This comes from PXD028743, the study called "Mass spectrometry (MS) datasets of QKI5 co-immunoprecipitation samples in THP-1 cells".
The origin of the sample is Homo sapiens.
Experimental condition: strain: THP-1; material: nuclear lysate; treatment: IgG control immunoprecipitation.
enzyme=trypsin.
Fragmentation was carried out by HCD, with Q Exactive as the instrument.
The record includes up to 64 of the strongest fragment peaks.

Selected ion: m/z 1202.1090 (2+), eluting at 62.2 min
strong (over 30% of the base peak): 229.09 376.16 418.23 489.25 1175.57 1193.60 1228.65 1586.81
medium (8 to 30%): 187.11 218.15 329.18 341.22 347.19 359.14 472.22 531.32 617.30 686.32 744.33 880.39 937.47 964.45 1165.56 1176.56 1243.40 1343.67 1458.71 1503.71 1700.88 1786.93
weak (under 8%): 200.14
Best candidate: [+57.0215]-NGFIQSLKDDPSQSANLLAEAK
Confidence: 75%
Measured neutral mass: 2402.203 Da
Assigned peaks:
y2-18	200.14
y2	218.15
b2	229.09
y3-18	329.18
NLL internal	341.22
y3	347.19
b3-17	359.14
b3	376.16
y4	418.23
b4-17	472.22
b4	489.25
y5	531.32
b5	617.30
b6-18	686.32
b10	1175.57
prec-17^2+	1193.60
y12	1228.65
y13	1343.67
y14	1458.71
y15	1586.81
y17	1786.93